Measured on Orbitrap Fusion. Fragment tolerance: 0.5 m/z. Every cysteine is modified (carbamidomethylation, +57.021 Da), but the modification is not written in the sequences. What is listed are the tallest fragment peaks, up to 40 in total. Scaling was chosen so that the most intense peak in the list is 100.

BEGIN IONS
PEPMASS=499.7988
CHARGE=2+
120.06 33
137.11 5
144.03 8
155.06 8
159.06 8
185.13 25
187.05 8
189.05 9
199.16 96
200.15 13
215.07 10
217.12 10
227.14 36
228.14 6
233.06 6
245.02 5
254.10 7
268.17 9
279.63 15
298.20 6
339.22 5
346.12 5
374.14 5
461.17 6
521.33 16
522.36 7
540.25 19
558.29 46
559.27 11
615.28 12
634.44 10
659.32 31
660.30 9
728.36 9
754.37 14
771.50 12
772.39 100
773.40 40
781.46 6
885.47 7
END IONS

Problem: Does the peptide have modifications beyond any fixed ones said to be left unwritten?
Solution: Yep: a heavy SILAC label on R8.

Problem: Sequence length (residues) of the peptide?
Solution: It contains 8 residues.

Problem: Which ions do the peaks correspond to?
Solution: 185.13 is y1 +R[Label:13C(6)15N(4)], 461.17 is y3 +FE, 558.29 is y4 +P, 279.63 is y4++, 659.32 is y5 +T, 772.39 is y6 +L, 885.47 is y7 +I, 227.14 is b2 +LI, 540.25 is y4-H2O, 754.37 is y6-H2O, 199.16 is a2, 120.06 is imm F, 559.27 is y4 13C, 660.30 is y5 13C, 773.40 is y6 13C

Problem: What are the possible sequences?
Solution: LILTPFER[Label:13C(6)15N(4)]
How sure: near certain

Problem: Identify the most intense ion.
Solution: m/z 772.39 is due to y6, that is, the last 6 residues (LTPFER), charge 1+.

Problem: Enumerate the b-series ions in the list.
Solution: b2.